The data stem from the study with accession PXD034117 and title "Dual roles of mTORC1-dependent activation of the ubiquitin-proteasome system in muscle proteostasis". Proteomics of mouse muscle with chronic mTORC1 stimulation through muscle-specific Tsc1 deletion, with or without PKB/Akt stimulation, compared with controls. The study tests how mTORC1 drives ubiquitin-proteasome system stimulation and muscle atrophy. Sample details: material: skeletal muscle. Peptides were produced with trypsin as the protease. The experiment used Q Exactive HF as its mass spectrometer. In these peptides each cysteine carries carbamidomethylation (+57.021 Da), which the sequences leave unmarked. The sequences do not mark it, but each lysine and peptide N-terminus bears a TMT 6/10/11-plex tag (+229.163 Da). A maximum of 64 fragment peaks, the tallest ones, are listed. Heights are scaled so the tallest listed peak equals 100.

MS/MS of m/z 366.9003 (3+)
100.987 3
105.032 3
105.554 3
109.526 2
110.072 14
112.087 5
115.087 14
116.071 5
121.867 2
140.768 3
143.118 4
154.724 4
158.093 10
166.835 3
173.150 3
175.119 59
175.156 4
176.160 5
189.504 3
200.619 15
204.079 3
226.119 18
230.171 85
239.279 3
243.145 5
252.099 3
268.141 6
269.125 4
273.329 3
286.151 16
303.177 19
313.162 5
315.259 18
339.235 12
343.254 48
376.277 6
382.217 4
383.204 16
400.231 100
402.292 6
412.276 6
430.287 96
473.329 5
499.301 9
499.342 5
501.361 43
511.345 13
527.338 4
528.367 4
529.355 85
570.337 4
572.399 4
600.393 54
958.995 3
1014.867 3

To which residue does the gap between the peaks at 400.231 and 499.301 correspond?
The gap comes to 99.070. The residue that fits is valine (V), residue mass 99.068.

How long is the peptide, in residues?
Peptide length = 8 residues.

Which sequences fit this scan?
LSVAVPQR
Confidence in the match: very strong

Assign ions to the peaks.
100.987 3 ?
105.032 3 ?
105.554 3 ?
109.526 2 ?
110.072 14 ?
112.087 5 imm(R-17)
115.087 14 ?
116.071 5 ?
121.867 2 ?
140.768 3 ?
143.118 4 ?
154.724 4 ?
158.093 10 y1-17
166.835 3 ?
173.150 3 ?
175.119 59 y1
175.156 4 ?
176.160 5 ?
189.504 3 ?
200.619 15 y3^2
204.079 3 ?
226.119 18 int(PQ)
230.171 85 intact tag
239.279 3 ?
243.145 5 ?
252.099 3 ?
268.141 6 ?
269.125 4 ?
273.329 3 ?
286.151 16 y2-17
303.177 19 y2
313.162 5 ?
315.259 18 a1
339.235 12 ?
343.254 48 b1
376.277 6 ?
382.217 4 y3-18
383.204 16 y3-17
400.231 100 y3
402.292 6 a2
412.276 6 b2-18
430.287 96 b2
473.329 5 ?
499.301 9 y4
499.342 5 ?
501.361 43 a3
511.345 13 b3-18
527.338 4 ?
528.367 4 ?
529.355 85 b3
570.337 4 y5
572.399 4 a4
600.393 54 b4
958.995 3 ?
1014.867 3 ?

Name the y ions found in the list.
y1, y2, y3, y4 and y5.

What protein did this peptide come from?
Titin (Ttn, A2ASS6), residues 10356 to 10363.

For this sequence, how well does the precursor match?
Expected m/z 366.8993; deviation +2.8 ppm.

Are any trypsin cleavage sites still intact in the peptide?
None.